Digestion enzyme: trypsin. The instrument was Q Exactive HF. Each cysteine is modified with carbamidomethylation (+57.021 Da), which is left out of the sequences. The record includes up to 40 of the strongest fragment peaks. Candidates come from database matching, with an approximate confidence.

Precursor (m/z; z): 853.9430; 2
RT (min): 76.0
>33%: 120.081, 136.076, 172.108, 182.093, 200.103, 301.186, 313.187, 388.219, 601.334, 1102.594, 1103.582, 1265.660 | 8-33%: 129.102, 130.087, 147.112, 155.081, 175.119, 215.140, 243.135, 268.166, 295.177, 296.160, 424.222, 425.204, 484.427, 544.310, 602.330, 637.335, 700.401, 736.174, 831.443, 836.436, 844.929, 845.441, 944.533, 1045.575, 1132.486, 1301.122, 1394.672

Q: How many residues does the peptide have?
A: 17 residues long.

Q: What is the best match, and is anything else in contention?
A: QAIEYGTLMVGGVSPGK (firm)

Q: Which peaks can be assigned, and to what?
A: 129.10 y1-H2O, 130.09 y1-NH3, 136.08 Y immonium, 147.11 y1, 155.08 int(PG), 172.11 a2, 182.09 b2-H2O, 200.10 b2, 215.14 int(TL), 243.14 int(IE), 295.18 b3-H2O, 296.16 b3-NH3, 301.19 y3, 313.19 b3, 388.22 y4, 424.22 b4-H2O, 425.20 b4-NH3, 544.31 y6, 601.33 y7, 700.40 y8, 831.44 y9, 844.93 precursor-H2O++, 845.44 precursor-NH3++, 944.53 y10, 1045.58 y11, 1102.59 y12, 1265.66 y13

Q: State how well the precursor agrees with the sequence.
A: Calculated m/z: 853.9427; error: +0.3 ppm.

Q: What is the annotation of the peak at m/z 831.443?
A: The ion observed at m/z 831.443 is y9. It represents the last 9 residues (MVGGVSPGK), charge 1+.